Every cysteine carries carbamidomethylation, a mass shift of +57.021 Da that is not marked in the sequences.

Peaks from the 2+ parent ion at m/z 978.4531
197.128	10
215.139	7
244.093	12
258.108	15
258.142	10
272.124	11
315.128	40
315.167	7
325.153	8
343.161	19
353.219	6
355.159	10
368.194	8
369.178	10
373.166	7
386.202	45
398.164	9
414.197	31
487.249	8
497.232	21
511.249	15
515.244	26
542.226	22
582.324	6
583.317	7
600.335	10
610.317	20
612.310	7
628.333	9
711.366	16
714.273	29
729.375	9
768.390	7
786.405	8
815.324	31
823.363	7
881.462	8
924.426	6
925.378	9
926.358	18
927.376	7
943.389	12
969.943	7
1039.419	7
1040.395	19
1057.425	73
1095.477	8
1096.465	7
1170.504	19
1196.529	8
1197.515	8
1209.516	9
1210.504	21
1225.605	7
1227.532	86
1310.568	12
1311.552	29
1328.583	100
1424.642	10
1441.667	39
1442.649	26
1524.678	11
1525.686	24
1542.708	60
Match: AADGVTLTGINQTGDHSGQN
Confidence in the match: very high
Modified residues: none; Precursor mass error: -3.3 ppm; Bond coverage: 12 of 19; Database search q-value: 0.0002; Stretches of unproven order: A1-D3, G14-D15, H16-N20
Explained peaks:
542.226,y(5)
714.273,y(7)
815.324,y(8)
943.389,y(9)
1057.425,y(10)
1170.504,y(11)
1227.532,y(12)
1328.583,y(13)
1441.667,y(14)
1542.708,y(15)
258.108,b(3)
315.128,b(4)
414.197,b(5)
515.244,b(6)
628.333,b(7)
729.375,b(8)
786.405,b(9)
244.093,y(2)-NH3
925.378,y(9)-H2O
926.358,y(9)-NH3
1039.419,y(10)-H2O
1040.395,y(10)-NH3
1209.516,y(12)-H2O
1210.504,y(12)-NH3
1310.568,y(13)-H2O
1311.552,y(13)-NH3
1424.642,y(14)-NH3
1524.678,y(15)-H2O
1525.686,y(15)-NH3
497.232,b(6)-H2O
610.317,b(7)-H2O
711.366,b(8)-H2O
768.390,b(9)-H2O
881.462,b(10)-H2O
1225.605,b(13)-NH3
386.202,a(5)
487.249,a(6)
600.335,a(7)
969.943,precursor-NH3++
197.128,int. TL-H2O
215.139,int. TL
258.142,int. GVT
272.124,int. DGV
343.161,int. ADGV

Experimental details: In terms of species, the sample is from Cricetulus griseus. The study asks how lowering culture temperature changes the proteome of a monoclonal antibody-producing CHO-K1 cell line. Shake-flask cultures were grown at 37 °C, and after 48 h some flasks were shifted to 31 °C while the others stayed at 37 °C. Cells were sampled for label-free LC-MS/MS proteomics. The sample: strain: CHO-K1 (monoclonal antibody producing); material: cells; medium: SFM-II; treatment: temperature shift to 31 °C. The digestion used trypsin. Acquisition: HCD on Orbitrap Eclipse.